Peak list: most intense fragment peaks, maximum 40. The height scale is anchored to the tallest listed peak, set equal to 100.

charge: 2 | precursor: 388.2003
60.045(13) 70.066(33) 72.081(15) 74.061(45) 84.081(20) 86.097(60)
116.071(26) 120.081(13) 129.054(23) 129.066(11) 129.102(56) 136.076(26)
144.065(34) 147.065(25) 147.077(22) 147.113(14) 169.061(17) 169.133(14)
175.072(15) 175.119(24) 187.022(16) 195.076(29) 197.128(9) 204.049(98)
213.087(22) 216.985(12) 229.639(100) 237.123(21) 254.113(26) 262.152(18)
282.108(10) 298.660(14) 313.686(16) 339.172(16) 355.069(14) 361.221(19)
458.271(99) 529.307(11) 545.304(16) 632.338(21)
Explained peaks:
m/z 60.045: imm. S
m/z 70.066: imm. P
m/z 72.081: imm. V
m/z 74.061: imm. T
m/z 116.071: a1
m/z 144.065: b1
m/z 175.119: y1
m/z 213.087: b2-18
m/z 229.639: y4^2+
m/z 262.152: y2
m/z 361.221: y3
m/z 458.271: y4
m/z 545.304: y5
m/z 632.338: y6
Candidates, best first:
- [+42.0106]-TSSPVSR | secure
PTMs: acetylation on the N-terminus; Monoisotopic mass: 774.3872 Da; Precursor error: -1.5 ppm; Bond coverage: 6 of 6; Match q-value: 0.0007; Organism: Mus musculus; Measured neutral mass: 774.386 Da; Residues the ladder does not order: none

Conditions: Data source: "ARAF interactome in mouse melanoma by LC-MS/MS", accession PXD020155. Organism of origin: Mus musculus. Sample details: strain: NRAS-mutated mouse melanoma cells; material: cultured melanoma cells; medium: HAM F-12 with 10% fetal bovine serum; extract: anti-ARAF immunoprecipitation, on-bead tryptic digest. Cleaved with trypsin. Spectra were acquired by HCD fragmentation; the instrument was Q Exactive HF-X.